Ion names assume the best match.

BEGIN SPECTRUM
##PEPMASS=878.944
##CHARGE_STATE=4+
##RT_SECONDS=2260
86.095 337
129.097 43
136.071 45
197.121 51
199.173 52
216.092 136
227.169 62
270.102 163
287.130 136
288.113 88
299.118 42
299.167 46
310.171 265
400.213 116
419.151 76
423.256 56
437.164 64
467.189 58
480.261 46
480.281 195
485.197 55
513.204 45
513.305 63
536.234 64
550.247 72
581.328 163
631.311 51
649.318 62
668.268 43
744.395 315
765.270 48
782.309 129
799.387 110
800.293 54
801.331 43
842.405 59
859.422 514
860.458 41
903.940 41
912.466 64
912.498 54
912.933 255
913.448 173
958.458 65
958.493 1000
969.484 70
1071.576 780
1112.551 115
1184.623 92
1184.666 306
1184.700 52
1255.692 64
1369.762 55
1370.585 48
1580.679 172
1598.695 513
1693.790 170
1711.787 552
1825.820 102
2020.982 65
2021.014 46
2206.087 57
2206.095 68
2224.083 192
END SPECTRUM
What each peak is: Imm-L/I 86.095; y6 744.395; y7-NH3 842.405; y7 859.422; y16-NH3^2+ 913.448; y8 958.493; y9 1071.576; y10 1184.666
Top candidate: YDAILEKQGSHIDISQMGIDNLIVDEAHLFK (about even, 40%) or YDALLEKQGSHIDISQMGIDNLIVDEAHLFK (less likely, 15%)
These differ only by I and L, which have the same mass.

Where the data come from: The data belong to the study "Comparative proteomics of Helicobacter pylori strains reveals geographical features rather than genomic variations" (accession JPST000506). Conditions of this sample: organism: Helicobacter pylori. Digested with trypsin.